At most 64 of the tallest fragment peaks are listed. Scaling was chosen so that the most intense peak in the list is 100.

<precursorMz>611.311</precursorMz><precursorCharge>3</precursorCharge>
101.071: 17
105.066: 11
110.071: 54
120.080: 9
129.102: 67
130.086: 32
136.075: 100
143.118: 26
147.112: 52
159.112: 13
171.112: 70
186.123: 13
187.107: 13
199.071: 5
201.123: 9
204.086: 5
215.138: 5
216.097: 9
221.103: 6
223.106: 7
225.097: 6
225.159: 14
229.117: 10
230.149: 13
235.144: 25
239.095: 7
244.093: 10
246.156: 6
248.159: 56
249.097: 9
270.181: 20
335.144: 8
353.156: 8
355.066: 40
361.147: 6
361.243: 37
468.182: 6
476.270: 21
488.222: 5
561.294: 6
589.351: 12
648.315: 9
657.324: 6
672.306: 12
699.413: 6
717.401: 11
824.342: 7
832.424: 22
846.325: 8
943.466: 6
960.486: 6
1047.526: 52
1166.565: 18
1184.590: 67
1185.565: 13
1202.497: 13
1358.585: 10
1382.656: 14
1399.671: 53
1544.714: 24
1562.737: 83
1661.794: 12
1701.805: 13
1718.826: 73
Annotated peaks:
y1 +K 147.112
y2 +T 248.159
y3 +L 361.243
y4 +D 476.270
y5 +L 589.351
y8 +AD[Carbamidomethyl]Q 960.486
y9 +S 1047.526
y10 +H 1184.590
y12 +SQ 1399.671
y13 +Y 1562.737
y14 +V 1661.794
y15 +G 1718.826
b2 +LG 171.112
b3 +V 270.181
b9 943.466
y1-H2O 129.102
y1-NH3 130.086
y2-H2O 230.149
y10-H2O 1166.565
y11-NH3++ 648.315
y12-NH3 1382.656
y13-H2O 1544.714
y15-NH3 1701.805
a2 143.118
int LD-CO 201.123
int LT 215.138
int SQ 216.097
int HS 225.097
int LD 229.117
int AD[Carbamidomethyl] 244.093
int SQH-H2O 335.144
int SQH 353.156
int HSAD[Carbamidomethyl] 468.182
imm. Q 101.071
imm. H 110.071
imm. Y 136.075
ID: LGVYSQHSAD[Carbamidomethyl]QLDLTK, probability 0.60
Measured neutral mass: 1830.911 Da

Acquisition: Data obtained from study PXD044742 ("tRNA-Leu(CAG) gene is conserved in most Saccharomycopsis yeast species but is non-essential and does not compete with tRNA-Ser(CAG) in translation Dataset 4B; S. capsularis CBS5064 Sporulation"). organism=Saccharomycopsis capsularis. Digestion protease: trypsin. Note that the instrument was Q Exactive. The software merged each recognised isotope cluster into one peak at charge 1.